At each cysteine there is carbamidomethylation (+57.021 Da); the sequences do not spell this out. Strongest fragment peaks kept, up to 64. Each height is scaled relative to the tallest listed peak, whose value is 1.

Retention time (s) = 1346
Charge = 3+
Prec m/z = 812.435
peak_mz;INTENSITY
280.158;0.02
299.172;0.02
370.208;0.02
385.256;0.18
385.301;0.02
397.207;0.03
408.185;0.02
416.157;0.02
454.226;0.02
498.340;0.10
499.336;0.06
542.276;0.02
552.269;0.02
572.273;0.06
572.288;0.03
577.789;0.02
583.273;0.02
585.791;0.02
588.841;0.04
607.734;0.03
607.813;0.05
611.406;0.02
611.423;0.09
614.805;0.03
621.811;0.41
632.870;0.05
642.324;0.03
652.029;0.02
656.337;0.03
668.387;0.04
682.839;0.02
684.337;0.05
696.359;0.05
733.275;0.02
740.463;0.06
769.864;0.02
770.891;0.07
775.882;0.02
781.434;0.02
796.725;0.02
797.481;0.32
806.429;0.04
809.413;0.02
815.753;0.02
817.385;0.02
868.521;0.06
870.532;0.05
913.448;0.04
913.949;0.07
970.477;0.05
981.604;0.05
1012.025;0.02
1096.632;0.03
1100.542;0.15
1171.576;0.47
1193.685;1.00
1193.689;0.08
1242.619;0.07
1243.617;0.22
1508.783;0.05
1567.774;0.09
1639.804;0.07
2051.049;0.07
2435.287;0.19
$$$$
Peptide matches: {"TSQNKPVMVDAAPDLAGEILPIR": "about even", "TSQNKPVMVDAAPDLAGELLPIR": "less likely"}
Mass alone cannot separate the I and L versions.
Precursor neutral mass: 2434.283 Da
Annotation under the best match: y3 at 385.256; y4 at 498.340; y5 at 611.423; y6 at 740.463; y7 at 797.481; y8 at 868.521; y9 at 981.604; y10 at 1096.632; y11 at 1193.689; y12++ at 632.870; y13++ at 668.387; b6 at 656.337; b10 at 1100.542; b11 at 1171.576; b12 at 1242.619; b12++ at 621.811; b15 at 1567.774; b20 at 2051.049; y11-NH3++ at 588.841; b15-NH3++ at 775.882; parent-H2O+++ at 806.429; parent at 2435.287; internal-APDL at 397.207; internal-PDLAGE at 583.273

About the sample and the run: The biological material was derived from Akkermansia muciniphila ATCC BAA-835. Recorded for this sample: strain: ATCC BAA-835; treatment: monoculture; medium: BHI base medium; material: cell pellet; time: 24 h. The digest was prepared with trypsin. The measurements were made on timsTOF Pro.